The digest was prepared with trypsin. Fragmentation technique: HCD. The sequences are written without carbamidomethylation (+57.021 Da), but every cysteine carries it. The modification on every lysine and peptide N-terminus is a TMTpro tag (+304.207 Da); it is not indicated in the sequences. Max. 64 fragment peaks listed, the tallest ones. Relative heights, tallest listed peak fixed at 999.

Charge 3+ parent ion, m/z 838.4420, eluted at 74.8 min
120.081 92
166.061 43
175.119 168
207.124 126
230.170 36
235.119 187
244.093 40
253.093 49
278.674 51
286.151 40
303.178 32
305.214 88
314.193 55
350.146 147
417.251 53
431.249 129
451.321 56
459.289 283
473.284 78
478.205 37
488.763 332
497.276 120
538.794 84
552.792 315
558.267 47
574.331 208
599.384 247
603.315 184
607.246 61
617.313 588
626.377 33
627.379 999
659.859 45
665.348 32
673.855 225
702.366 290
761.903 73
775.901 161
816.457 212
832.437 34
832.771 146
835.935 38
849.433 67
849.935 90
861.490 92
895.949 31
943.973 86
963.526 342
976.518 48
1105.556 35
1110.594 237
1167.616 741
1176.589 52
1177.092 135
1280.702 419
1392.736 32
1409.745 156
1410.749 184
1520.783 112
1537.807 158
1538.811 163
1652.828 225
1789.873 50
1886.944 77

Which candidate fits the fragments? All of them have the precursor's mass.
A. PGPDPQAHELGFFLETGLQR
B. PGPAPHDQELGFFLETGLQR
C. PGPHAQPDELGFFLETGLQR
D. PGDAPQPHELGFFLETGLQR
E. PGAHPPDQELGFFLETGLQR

Option B, PGPAPHDQELGFFLETGLQR. The b and y ions that match come to 17 for A, 27 for B, 17 for C, 17 for D and 23 for E.

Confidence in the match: very strong
Peak labels: 120.081 [imm(F)], 175.119 [y1+], 207.124 [internal-PH-CO], 235.119 [internal-PH], 244.093 [internal-DQ], 253.093 [internal-HD], 286.151 [y2-NH3+], 303.178 [y2+], 305.214 [whole tag], 350.146 [internal-PHD], 431.249 [b6++], 459.289 [b2+], 473.284 [y4+], 478.205 [internal-PHDQ], 488.763 [b7++], 552.792 [b8++], 574.331 [y5+], 599.384 [a4+], 607.246 [internal-PHDQE], 617.313 [b9++], 627.379 [b4+], 665.348 [b10-NH3++], 673.855 [b10++], 702.366 [b11++], 775.901 [b12++], 816.457 [y7+], 832.437 [p-H2O+++], 832.771 [p-NH3+++], 849.433 [b13++], 849.935 [b13++ isotope], 861.490 [b6+], 943.973 [y16++], 963.526 [y8+], 976.518 [b7+], 1110.594 [y9+], 1167.616 [y10+], 1280.702 [y11+], 1409.745 [y12+], 1410.749 [y12+ isotope], 1520.783 [y13-NH3+], 1537.807 [y13+], 1538.811 [y13+ isotope], 1652.828 [y14+], 1789.873 [y15+], 1886.944 [y16+]